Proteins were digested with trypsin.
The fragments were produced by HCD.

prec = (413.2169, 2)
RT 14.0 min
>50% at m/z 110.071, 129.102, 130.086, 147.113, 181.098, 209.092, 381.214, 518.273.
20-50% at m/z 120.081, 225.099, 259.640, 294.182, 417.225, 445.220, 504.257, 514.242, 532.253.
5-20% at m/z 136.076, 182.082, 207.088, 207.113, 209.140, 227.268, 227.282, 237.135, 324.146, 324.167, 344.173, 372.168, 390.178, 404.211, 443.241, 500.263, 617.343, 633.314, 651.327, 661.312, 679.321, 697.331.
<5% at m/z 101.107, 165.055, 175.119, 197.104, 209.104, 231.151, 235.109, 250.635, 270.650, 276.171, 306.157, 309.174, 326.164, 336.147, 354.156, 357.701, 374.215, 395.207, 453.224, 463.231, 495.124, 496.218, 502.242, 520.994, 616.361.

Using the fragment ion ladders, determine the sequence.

Converting the precursor at m/z 413.2169 (2+) to neutral mass gives 824.419 Da.

y series, C-terminal residue first, counted from water plus a proton (19.018):
y1 147.113: +128.095 = K
y2 294.182: +147.069 = F
y3 381.214: +87.032 = S
y4 518.273: +137.059 = H
y5 617.343: +99.070 = V
Going from the last y ion to the whole peptide (MH+): 208.08 = a gap that could be A + H

The b ions, taken from the N-terminus, build up from a proton (1.007):
b2 209.092: +208.085 = a gap that could be A + H
b4 445.220: +236.128 = a gap that could be H + V
b5 532.253: +87.033 = S
b6 679.321: +147.068 = F
Interval from the last b ion to the full peptide (MH+ less H2O): 128.09 = K

Result: {208.085}VHSFK, incomplete where a mass is shown.

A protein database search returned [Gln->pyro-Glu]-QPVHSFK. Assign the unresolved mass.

Gap 208.085 -> [Gln->pyro-Glu]-QP (208.085)
Peptide mass: 824.418 Da (calculated).

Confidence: firm, 99%
Labelled peaks: imm(K) at 101.11, imm(H) at 110.07, imm(F) at 120.08, y1-H2O+ at 129.10, y1-NH3+ at 130.09, y1+ at 147.11, a2+ at 181.10, int. HS-CO at 197.10, int. HS-H2O at 207.09, int. SF-CO at 207.11, b2+ at 209.09, int. VH-CO at 209.14, int. HS at 225.10, int. SF at 235.11, int. VH at 237.14, y4-H2O++ at 250.64, y4++ at 259.64, y2-H2O+ at 276.17, y2+ at 294.18, int. VHS-H2O at 306.16, y5++ at 309.17, int. VHS at 324.17, int. HSF-H2O at 354.16, y6++ at 357.70, int. HSF at 372.17, y3+ at 381.21, prec-H2O++ at 404.21, a4+ at 417.23, b4+ at 445.22, y4-H2O+ at 500.26, a5+ at 504.26, b5-H2O+ at 514.24, y4+ at 518.27, b5+ at 532.25, y5+ at 617.34, a6+ at 651.33, b6-H2O+ at 661.31, b6+ at 679.32